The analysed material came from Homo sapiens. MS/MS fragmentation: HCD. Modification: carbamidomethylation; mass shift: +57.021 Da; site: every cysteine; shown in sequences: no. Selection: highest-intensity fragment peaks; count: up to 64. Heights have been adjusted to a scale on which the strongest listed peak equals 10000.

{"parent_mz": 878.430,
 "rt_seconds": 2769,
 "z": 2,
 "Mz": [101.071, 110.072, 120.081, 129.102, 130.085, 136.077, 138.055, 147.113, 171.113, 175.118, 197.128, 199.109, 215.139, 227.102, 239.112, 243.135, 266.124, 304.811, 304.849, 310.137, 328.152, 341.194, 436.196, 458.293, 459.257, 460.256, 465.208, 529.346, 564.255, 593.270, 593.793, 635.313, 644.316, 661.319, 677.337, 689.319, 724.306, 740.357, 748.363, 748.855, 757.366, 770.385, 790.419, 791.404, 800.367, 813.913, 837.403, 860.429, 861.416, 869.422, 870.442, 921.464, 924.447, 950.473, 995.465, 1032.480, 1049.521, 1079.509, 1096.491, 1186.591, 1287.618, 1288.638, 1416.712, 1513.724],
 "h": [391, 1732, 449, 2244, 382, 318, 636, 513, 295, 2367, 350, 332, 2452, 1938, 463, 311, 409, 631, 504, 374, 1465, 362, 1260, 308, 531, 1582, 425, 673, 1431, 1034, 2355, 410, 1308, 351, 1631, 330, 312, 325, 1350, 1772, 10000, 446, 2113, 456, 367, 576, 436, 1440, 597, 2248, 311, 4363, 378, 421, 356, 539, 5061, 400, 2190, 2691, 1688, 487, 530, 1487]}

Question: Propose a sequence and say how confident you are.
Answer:
  ELPETHQMLLQTCR (confidence 0.99)

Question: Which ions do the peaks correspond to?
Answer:
175.12: y1
436.20: y3
564.26: y4
677.34: y5
790.42: y6
921.46: y7
1049.52: y8
1186.59: y9
593.79: y9^2
1287.62: y10
644.32: y10^2
1513.72: y12
757.37: y12^2
813.91: y13^2
243.14: b2
1079.51: b9
635.31: y10-18^2
748.36: y12-18^2
748.86: y12-17^2
689.32: b6-18
215.14: a2
869.42: precursor-18^2
199.11: PE-28 internal
227.10: PE internal
239.11: TH internal
266.12: HQ internal
310.14: PET-18 internal
328.15: PET internal
465.21: PETH internal
593.27: PETHQ internal
724.31: PETHQM internal
101.07: immonium Q
110.07: immonium H

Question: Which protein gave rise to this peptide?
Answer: Short-chain specific acyl-CoA dehydrogenase, mitochondrial (ACADS, P16219), residues 33 to 46.